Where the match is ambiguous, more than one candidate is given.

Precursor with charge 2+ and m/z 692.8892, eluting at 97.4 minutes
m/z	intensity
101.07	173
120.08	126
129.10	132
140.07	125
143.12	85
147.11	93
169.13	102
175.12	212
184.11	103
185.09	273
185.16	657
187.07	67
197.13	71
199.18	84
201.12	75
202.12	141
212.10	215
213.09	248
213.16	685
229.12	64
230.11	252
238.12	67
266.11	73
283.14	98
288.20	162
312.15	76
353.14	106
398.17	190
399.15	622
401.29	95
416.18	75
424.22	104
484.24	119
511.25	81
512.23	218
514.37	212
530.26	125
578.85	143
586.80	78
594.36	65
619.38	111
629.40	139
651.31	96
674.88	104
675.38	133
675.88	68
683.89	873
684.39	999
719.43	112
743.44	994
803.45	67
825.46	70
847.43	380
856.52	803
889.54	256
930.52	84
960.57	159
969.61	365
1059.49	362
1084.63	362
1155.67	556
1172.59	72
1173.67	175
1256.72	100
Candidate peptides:
* QTADLINDLILR: high
Modified residues: none; Molecular formula: C60H105N17O20; Theoretical neutral mass: 1383.7722 Da; Error: -6.0 ppm; Matched intensity: 59%; Cleavages seen: 11 of 11; Neutral mass: 1383.764 Da
Ion assignments:
- a1, 101.07
- y1, 175.12
- AD internal, 187.07
- DL-CO internal, 201.12
- a2, 202.12
- b2-H2O, 212.10
- b2-NH3, 213.09
- DL internal, 229.12
- b2, 230.11
- b3-H2O, 283.14
- y2, 288.20
- b4-H2O, 398.17
- b4-NH3, 399.15
- y3, 401.29
- b4, 416.18
- b5-H2O, 511.25
- b5-NH3, 512.23
- y4, 514.37
- y5, 629.40
- precursor-H2O²⁺, 683.89
- precursor-H2O²⁺+i, 684.39
- y6, 743.44
- y7, 856.52
- y8, 969.61
- y9, 1084.63
- y10, 1155.67
- y11, 1256.72

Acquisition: The protein sample was treated with trypsin for digestion. The measurements used Orbitrap Exploris 480 as the mass spectrometer and HCD for fragmentation.